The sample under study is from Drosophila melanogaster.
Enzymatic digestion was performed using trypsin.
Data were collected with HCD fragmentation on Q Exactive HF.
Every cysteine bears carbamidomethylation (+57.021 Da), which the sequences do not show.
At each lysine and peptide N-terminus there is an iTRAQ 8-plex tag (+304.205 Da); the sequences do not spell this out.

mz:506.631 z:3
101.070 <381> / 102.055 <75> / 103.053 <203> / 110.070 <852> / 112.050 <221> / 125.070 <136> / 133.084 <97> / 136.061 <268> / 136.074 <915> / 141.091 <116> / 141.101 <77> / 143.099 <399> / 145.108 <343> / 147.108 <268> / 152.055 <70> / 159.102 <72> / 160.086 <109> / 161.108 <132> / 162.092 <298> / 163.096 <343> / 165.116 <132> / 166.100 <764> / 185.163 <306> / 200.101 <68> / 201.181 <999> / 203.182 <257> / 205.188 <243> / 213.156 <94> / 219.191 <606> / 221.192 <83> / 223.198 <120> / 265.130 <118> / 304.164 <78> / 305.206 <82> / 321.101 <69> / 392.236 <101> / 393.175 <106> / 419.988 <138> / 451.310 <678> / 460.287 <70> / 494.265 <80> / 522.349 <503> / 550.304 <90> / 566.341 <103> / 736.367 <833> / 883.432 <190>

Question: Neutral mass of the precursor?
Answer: Neutral mass: 1516.871 Da; formula: (m/z − 1.00728) × 3.

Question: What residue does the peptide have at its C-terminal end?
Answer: K, that is, lysine.

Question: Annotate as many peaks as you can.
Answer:
736.367	b_5
451.310	y_1
522.349	y_2
883.432	b_6
392.236	b_1
550.304	b_3
305.206	cleaved tag

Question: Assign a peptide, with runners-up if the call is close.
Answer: SGTADFLAK
Probability correct: 0.99
Also possible: none

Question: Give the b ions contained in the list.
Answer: b1, b3, b5 and b6.

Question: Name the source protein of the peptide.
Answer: Heat shock protein 83 (Gp93, Q9VAY2), residues 168 to 176 (other genes whose proteins hold it: 1).

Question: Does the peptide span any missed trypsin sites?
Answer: It has none.